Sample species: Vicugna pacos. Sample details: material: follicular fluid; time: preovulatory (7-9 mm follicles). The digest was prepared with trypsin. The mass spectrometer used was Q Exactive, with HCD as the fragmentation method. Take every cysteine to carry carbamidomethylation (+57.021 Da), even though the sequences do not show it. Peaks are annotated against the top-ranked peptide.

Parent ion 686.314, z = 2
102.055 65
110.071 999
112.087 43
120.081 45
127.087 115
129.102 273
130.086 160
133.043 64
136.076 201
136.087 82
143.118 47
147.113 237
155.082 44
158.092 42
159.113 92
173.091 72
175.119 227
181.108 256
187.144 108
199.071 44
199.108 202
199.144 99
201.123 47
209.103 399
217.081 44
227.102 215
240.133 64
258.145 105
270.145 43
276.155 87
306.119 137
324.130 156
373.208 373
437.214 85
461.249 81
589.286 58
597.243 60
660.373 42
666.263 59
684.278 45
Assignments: 110.07 is immonium H, 209.10 is b2, 373.21 is y3, 129.10 is y1-H2O, 181.11 is a2, 147.11 is y1, 227.10 is internal EP, 199.11 is internal EP-CO, 130.09 is y1-NH3, 324.13 is b3, 306.12 is b3-H2O, 258.15 is y2-H2O, 276.16 is y2, 437.21 is b4, 102.06 is immonium E, 133.04 is immonium C(cam), 597.24 is b5, 666.26 is b6-H2O, 589.29 is y5, 684.28 is b6, 217.08 is internal SE, 199.07 is internal SE-H2O
Best hit: HADLCSVSEPEK
Probability correct: 99%
Modified residues: only the fixed ones | Chemical formula: C56H90N16O22S | Calculated mass: 1370.6136 Da | Matched intensity: 73% | Bonds covered: 9 of 11 | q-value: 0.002 | Source protein: Albumin (ALB, A0A6I9IHM8) | Observed mass: 1370.613 Da | Residues the ladder does not order: H1-A2, S8-E9